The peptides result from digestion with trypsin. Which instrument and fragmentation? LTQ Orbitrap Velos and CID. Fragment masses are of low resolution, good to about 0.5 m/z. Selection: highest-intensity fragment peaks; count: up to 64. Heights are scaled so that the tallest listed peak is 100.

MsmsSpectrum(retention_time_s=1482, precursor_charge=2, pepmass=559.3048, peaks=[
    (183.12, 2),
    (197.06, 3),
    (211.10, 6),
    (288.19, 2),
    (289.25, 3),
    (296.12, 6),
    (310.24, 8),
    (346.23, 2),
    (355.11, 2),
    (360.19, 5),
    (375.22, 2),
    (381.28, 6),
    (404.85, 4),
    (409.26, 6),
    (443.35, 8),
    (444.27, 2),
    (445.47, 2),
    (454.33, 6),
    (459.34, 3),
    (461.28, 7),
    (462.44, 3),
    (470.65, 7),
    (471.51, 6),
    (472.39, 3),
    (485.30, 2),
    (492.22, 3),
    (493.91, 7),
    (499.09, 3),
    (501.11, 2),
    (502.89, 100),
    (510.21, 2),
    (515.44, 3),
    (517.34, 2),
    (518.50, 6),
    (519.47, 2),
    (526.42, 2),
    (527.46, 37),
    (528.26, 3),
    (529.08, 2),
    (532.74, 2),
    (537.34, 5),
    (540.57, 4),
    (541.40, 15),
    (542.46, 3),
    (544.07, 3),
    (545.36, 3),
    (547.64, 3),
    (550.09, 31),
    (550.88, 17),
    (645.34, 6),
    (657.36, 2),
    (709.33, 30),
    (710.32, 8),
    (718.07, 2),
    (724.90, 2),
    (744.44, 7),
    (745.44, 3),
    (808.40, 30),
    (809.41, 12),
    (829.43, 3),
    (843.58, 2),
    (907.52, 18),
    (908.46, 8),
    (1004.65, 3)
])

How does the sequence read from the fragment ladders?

For the precursor at m/z 559.3048 in charge state 2+, the neutral mass is 1116.595 Da.

y ions: C-terminus first, starting mass water plus a proton (19.018):
y2 289.25: +270.23 = a mass that would fit N + R
y3 360.19: +70.94 = A
y4 461.28: +101.09 = T
y6 709.33: +248.05 = a mass that would fit F + T, or M(+15.99) + T
y7 808.40: +99.07 = V
y8 907.52: +99.12 = V
y9 1004.65: +97.13 = P
MH+ - last y ion: 112.95 = L/I

b fragments, read from the N-terminus, starting with one proton (1.007):
b2 211.10: +210.09 = a mass that would fit L/I + P
b3 310.24: +99.14 = V
b4 409.26: +99.02 = V
b6 657.36: +248.10 = a mass that would fit F + T, or M(+15.99) + T
b8 829.43: +172.07 = a mass that would fit A + T, or D + G
Step from the last b ion to MH+ less water: 270.16 = a mass that would fit N + R

Partial sequence: LPVV(248.10 Da)TA(270.23 Da). Leu and Ile weigh the same, so both are written L.

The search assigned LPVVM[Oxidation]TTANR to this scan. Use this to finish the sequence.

- M[Oxidation]T: calculated 248.083, observed 248.10
- NR: calculated 270.144, observed 270.23
Peptide mass: 1116.596 Da (calculated).

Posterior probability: 0.99
Peak labels: 183.12 a2 | 211.10 b2 | 289.25 y2 | 310.24 b3 | 360.19 y3 | 381.28 a4 | 409.26 b4 | 454.33 y8++ | 461.28 y4 | 462.44 y4 isotope | 502.89 y9++ | 545.36 y5-NH3 | 550.09 precursor-H2O++ | 657.36 b6 | 709.33 y6 | 710.32 y6 isotope | 808.40 y7 | 809.41 y7 isotope | 829.43 b8 | 907.52 y8 | 908.46 y8 isotope | 1004.65 y9